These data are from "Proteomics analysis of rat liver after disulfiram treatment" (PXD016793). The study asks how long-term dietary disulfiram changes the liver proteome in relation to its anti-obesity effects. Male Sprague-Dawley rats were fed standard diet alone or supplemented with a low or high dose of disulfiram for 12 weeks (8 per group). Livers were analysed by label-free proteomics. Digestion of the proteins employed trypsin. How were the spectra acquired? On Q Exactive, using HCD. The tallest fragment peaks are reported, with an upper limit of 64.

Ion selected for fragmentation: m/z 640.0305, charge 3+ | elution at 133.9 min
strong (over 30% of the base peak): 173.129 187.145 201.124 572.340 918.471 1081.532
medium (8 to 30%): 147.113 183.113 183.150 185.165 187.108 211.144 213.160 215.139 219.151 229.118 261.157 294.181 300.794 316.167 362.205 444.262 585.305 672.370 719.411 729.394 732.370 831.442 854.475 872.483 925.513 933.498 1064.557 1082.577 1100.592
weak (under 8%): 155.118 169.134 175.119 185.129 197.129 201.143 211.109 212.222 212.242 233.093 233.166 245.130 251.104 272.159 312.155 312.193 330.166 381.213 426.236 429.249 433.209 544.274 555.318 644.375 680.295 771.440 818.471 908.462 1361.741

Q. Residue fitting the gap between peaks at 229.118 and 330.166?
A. The gap equals 101.048 and corresponds to threonine (T), which has a residue mass of 101.048.

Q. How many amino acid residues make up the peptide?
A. 17 amino acid residues.

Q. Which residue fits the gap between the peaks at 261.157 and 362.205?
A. The observed gap, 101.048, agrees with the residue mass of threonine (T), 101.048.

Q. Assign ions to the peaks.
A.
- a2, 201.124
- y5, 572.340
- y6, 719.411
- y3, 362.205
- y8, 933.498
- internal KPFA, 444.262
- y1, 147.113
- b8, 872.483
- b2, 229.118
- b10, 1100.592
- b8-H2O, 854.475
- b10-H2O, 1082.577
- y2, 261.157
- y12-H2O++, 672.370
- internal PFA, 316.167
- internal PIT-H2O, 294.181
- b3-H2O, 312.155
- internal PFAID, 544.274
- y7, 818.471
- b2-H2O, 211.109
- y12, 1361.741
- internal PITN, 426.236
- b3, 330.166
- internal PFAI, 429.249
- internal PIT, 312.193
- y5-NH3, 555.318

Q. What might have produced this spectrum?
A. EVTVKPFAIDVFPITNK (99%)

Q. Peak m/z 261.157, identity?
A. m/z 261.157 is y2: the last 2 residues (NK), charge 1+.

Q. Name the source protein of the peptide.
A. Inactive C-alpha-formylglycine-generating enzyme 2 (Sumf2, A6J0P7), residues 63 to 79.

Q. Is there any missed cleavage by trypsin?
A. Missed cleavages: none.

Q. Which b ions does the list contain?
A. b2, b3, b8 and b10.